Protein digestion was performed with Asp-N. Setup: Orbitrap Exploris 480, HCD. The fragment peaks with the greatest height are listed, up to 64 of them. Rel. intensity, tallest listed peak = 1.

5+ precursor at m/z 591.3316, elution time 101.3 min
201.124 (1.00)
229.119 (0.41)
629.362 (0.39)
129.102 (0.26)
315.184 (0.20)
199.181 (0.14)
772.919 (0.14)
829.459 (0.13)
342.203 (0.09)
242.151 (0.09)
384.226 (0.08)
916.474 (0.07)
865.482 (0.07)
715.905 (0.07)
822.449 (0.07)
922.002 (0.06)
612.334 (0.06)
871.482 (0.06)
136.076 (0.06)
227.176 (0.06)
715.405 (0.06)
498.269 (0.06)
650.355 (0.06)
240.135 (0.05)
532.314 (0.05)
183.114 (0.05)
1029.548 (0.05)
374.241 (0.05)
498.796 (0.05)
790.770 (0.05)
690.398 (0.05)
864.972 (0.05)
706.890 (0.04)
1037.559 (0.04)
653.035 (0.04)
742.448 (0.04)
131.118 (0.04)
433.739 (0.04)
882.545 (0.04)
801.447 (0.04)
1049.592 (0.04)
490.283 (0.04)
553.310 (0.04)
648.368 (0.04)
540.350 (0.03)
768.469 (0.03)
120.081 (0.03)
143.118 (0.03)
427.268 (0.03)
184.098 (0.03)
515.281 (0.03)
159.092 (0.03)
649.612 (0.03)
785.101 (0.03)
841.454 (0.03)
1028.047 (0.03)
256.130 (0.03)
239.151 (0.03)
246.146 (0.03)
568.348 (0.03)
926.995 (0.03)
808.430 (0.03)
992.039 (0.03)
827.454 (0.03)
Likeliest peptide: DLILQKGITQNALDYMKKHIPSAKNL
ID confidence: 0.99
Calculated monoisotopic mass: 2951.6266 Da | Mass error: -1.7 ppm | Matched intensity: 70% | Bond coverage: 15 of 25 | Precursor neutral mass: 2951.622 Da | Order not shown by the fragments: D1-L2, L4-Q5, K6-G7, I8-Q10, Y15-M16, K17-H19, S22-A23, N25-L26
Fragment matches: {"immonium Y": 136.076, "internal-LI-CO": 199.181, "a2": 201.124, "internal-LI": 227.176, "b2": 229.119, "internal-LQ": 242.151, "y2": 246.146, "internal-PSA": 256.130, "y6 2+": 315.184, "b3": 342.203, "y3": 374.241, "internal-PSAK": 384.226, "y4-H2O": 427.268, "internal-PSAKN": 498.269, "y5-NH3": 515.281, "y5": 532.314, "y14 3+": 553.310, "y10 2+": 568.348, "y6-NH3": 612.334, "y6": 629.362, "b12 2+": 648.368, "y12-NH3 2+": 706.890, "y12 2+": 715.405, "y12 2+ isotope": 715.905, "y7": 742.448, "b7": 768.469, "y13 2+": 772.919, "y21 3+": 790.770, "y14 2+": 829.459, "y15 2+": 864.972, "y16 2+": 922.002, "y18-NH3 2+": 1028.047}